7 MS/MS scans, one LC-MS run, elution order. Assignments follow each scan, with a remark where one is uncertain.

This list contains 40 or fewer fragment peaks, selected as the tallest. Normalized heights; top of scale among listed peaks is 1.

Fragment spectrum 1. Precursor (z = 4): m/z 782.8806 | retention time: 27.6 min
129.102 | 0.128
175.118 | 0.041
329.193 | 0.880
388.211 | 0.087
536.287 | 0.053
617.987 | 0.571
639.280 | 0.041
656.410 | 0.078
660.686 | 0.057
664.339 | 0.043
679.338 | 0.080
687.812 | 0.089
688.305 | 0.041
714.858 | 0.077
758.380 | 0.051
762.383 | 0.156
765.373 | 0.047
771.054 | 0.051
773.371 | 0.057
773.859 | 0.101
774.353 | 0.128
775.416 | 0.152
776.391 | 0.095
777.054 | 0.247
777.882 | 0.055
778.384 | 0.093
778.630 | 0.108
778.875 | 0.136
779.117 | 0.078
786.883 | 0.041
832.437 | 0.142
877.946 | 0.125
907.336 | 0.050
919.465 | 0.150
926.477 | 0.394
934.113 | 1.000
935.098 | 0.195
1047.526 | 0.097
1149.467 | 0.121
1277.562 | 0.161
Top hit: SC(cam)IDRC(cam)DIEKPPTQAAYIAQRPNDPGR (prob. 0.90)
Matched peaks:
| m/z | ion |
|---|---|
| 175.118 | y1 |
| 329.193 | y3 |
| 617.987 | y17^3 |
| 639.280 | b10^2 |
| 660.686 | y18^3 |
| 687.812 | b11^2 |
| 773.371 | b20^3 |
| 778.384 | parent-H2O^4 |
| 778.630 | parent-NH3^4 |
| 778.875 | parent-NH3^4 iso1 |
| 877.946 | y16^2 |
| 907.336 | b7 |
| 926.477 | y17^2 |
| 934.113 | b24^3 |
| 1149.467 | b9 |
| 1277.562 | b10 |

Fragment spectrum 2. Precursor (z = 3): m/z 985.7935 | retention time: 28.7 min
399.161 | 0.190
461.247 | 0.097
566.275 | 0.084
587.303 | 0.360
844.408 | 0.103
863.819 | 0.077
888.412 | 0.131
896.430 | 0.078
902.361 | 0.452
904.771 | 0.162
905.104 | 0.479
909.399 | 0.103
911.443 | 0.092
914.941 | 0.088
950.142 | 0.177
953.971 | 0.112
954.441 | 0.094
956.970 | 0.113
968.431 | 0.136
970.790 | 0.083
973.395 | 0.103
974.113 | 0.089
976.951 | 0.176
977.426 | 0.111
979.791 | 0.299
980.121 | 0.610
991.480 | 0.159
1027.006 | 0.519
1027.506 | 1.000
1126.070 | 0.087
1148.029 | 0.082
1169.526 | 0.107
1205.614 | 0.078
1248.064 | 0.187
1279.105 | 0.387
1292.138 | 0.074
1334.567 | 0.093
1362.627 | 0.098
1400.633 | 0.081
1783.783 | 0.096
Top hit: AGDRPYQDAPVATNNPDREVQAETQGR (prob. 0.60)
Matched peaks:
| m/z | ion |
|---|---|
| 461.247 | y4 |
| 587.303 | y10^2 |
| 904.771 | y24^3 |
| 905.104 | y24^3 iso1 |
| 979.791 | parent-H2O^3 |
| 980.121 | parent-NH3^3 |
| 991.480 | y18^2 |
| 1027.006 | y19^2 |
| 1027.506 | y19^2 iso1 |
| 1148.029 | b21^2 |
| 1248.064 | b23^2 |
| 1362.627 | b25^2 |

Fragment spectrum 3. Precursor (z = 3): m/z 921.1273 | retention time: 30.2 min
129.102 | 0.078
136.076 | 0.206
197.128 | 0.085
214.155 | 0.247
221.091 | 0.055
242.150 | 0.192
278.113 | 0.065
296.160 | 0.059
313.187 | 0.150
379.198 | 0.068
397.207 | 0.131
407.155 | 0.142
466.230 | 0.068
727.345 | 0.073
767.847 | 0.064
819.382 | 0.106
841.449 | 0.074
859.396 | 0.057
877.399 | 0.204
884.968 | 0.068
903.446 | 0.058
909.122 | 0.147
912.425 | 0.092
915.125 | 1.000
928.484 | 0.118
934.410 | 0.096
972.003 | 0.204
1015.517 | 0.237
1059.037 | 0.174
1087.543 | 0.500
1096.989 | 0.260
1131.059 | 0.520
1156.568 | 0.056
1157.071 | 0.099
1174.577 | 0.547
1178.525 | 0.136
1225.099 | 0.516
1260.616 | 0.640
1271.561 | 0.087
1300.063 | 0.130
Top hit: QLATSSGSSSSSNSRPQLSPTEINAVR (prob. 0.90)
Matched peaks:
| m/z | ion |
|---|---|
| 214.155 | a2 |
| 242.150 | b2 |
| 296.160 | b3-NH3 |
| 313.187 | b3 |
| 397.207 | b4-NH3 |
| 819.382 | b9 |
| 841.449 | y15^2 |
| 884.968 | y16^2 |
| 915.125 | parent-H2O^3 |
| 928.484 | y17^2 |
| 972.003 | y18^2 |
| 1015.517 | y19^2 |
| 1059.037 | y20^2 |
| 1087.543 | y21^2 |
| 1131.059 | y22^2 |
| 1174.577 | y23^2 |
| 1225.099 | y24^2 |
| 1260.616 | y25^2 |

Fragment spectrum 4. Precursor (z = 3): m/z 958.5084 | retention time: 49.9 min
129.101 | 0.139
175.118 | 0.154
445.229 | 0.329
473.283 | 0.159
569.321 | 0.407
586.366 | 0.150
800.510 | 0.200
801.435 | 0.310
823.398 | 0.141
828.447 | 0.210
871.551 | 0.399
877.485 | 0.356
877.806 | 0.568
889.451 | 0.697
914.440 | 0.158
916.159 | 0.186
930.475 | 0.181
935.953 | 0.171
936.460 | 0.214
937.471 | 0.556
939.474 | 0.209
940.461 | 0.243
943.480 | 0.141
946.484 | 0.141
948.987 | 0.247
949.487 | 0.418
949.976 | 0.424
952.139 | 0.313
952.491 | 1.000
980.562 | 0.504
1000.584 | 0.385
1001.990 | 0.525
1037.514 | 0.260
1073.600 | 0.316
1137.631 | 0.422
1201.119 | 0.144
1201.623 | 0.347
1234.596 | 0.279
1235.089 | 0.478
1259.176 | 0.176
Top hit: GADIDQQWGPLRNTALHEATLLGLAGR (prob. 0.90)
Matched peaks:
| m/z | ion |
|---|---|
| 175.118 | y1 |
| 473.283 | y5 |
| 569.321 | y11^2 |
| 586.366 | y6 |
| 800.510 | y8 |
| 871.551 | y9 |
| 937.471 | b17^2 |
| 952.491 | parent-H2O^3 |
| 980.562 | y19^2 |
| 1000.584 | y10 |
| 1001.990 | b18^2 |
| 1037.514 | b19^2 |
| 1073.600 | y20^2 |
| 1137.631 | y11 |
| 1201.119 | b22^2 |
| 1201.623 | b22^2 iso1 |
| 1259.176 | y23^2 |

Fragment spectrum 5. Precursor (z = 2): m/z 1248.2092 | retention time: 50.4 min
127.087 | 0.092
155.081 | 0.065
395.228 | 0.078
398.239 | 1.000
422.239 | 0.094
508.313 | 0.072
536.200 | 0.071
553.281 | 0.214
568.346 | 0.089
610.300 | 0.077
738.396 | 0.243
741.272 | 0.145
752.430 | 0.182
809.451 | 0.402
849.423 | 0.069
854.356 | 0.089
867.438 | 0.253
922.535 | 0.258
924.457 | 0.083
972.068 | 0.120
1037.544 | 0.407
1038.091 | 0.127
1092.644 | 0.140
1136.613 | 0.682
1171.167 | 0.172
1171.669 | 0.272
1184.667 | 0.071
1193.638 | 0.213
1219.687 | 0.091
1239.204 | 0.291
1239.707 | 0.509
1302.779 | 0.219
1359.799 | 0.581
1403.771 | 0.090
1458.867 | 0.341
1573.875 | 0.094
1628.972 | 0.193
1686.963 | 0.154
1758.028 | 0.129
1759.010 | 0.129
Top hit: GPPGLMGKEGIVGPLGILGPSGLPGPK (prob. 0.99)
Matched peaks:
| m/z | ion |
|---|---|
| 127.087 | a2 |
| 155.081 | b2 |
| 398.239 | y4 |
| 422.239 | b5 |
| 553.281 | b6 |
| 568.346 | y6 |
| 610.300 | b7 |
| 738.396 | b8 |
| 752.430 | y8 |
| 809.451 | y9 |
| 849.423 | b9-H2O |
| 867.438 | b9 |
| 922.535 | y10 |
| 924.457 | b10 |
| 972.068 | y21^2 |
| 1037.544 | b11 |
| 1092.644 | y12 |
| 1136.613 | b12 |
| 1171.167 | y25^2 |
| 1171.669 | y25^2 iso1 |
| 1193.638 | b13 |
| 1219.687 | y26^2 |
| 1239.204 | parent-H2O^2 |
| 1239.707 | parent-H2O^2 iso1 |
| 1302.779 | y14 |
| 1359.799 | y15 |
| 1403.771 | b15 |
| 1458.867 | y16 |
| 1573.875 | b17 |
| 1628.972 | y18 |
| 1686.963 | b18 |
| 1758.028 | y19 |

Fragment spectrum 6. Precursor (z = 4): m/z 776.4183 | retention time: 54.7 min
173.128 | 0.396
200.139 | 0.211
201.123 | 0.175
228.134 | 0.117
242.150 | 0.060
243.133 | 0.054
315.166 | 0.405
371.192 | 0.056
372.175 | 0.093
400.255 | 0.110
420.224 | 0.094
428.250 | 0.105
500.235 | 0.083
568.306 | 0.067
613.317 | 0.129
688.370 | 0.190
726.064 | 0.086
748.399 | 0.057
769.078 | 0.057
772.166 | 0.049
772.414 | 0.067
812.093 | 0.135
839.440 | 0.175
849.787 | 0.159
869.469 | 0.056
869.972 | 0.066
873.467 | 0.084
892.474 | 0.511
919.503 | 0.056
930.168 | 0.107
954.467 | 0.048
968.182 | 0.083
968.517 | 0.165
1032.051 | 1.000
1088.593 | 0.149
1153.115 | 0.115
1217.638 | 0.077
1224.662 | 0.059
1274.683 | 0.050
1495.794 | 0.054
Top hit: SLNIGALEELPEVNKPAFLLDPEKYFR (prob. 0.99)
Matched peaks:
| m/z | ion |
|---|---|
| 173.128 | a2 |
| 200.139 | int(LN-CO) |
| 201.123 | b2 |
| 228.134 | int(LN) |
| 242.150 | int(IGA) |
| 243.133 | int(LE) |
| 315.166 | b3 |
| 371.192 | int(GALE) |
| 372.175 | int(LEE) |
| 400.255 | a4 |
| 420.224 | y6^2 |
| 428.250 | b4 |
| 568.306 | int(PEVNK) |
| 688.370 | y17^3 |
| 726.064 | y18^3 |
| 748.399 | y12^2 |
| 769.078 | y19^3 |
| 772.166 | parent-NH3^4 |
| 772.414 | parent-NH3^4 iso1 |
| 812.093 | y20^3 |
| 839.440 | y6 |
| 849.787 | y21^3 |
| 869.469 | y14^2 |
| 869.972 | y14^2 iso1 |
| 873.467 | b24^3 |
| 892.474 | y23^3 |
| 930.168 | y24^3 |
| 954.467 | y7 |
| 968.182 | y25^3 |
| 968.517 | y25^3 iso1 |
| 1032.051 | y17^2 |
| 1088.593 | y18^2 |
| 1153.115 | y19^2 |
| 1217.638 | y20^2 |
| 1495.794 | y12 |

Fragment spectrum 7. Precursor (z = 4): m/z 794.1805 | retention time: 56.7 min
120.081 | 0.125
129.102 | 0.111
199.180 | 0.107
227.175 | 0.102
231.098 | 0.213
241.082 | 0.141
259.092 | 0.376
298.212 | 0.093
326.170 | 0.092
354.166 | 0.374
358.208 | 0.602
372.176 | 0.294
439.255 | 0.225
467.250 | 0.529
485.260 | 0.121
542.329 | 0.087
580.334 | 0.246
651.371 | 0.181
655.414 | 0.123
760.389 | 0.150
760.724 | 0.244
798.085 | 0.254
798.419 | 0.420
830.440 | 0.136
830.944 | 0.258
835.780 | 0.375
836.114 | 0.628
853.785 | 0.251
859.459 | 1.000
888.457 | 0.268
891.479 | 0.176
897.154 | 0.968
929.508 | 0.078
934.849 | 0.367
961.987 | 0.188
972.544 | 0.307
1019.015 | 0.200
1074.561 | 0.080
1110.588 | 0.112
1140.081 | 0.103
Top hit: EELLLALLNKNFDFQRPFNTDLALPNK (prob. 0.99)
Matched peaks:
| m/z | ion |
|---|---|
| 120.081 | immonium F |
| 129.102 | y1-H2O |
| 199.180 | int(LL-CO) |
| 227.175 | int(LL) |
| 231.098 | a2 |
| 241.082 | b2-H2O |
| 259.092 | b2 |
| 298.212 | int(LLA) |
| 354.166 | b3-H2O |
| 358.208 | y3 |
| 372.176 | b3 |
| 467.250 | b4-H2O |
| 485.260 | b4 |
| 542.329 | y5 |
| 580.334 | b5-H2O |
| 651.371 | b6-H2O |
| 655.414 | y6 |
| 760.389 | y19^3 |
| 760.724 | y19^3 iso1 |
| 798.085 | y20^3 |
| 798.419 | y20^3 iso1 |
| 830.944 | b14^2 |
| 835.780 | y21^3 |
| 836.114 | y21^3 iso1 |
| 859.459 | y22^3 |
| 888.457 | y15^2 |
| 897.154 | y23^3 |
| 934.849 | y24^3 |
| 961.987 | y16^2 |
| 972.544 | y25^3 |
| 1019.015 | y17^2 |
| 1140.081 | y19^2 |

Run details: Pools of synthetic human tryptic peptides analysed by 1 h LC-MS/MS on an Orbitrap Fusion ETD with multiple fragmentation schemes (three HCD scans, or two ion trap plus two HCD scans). Recorded for this sample: run type: standard. The data were collected using HCD fragmentation. Material: synthetic peptides.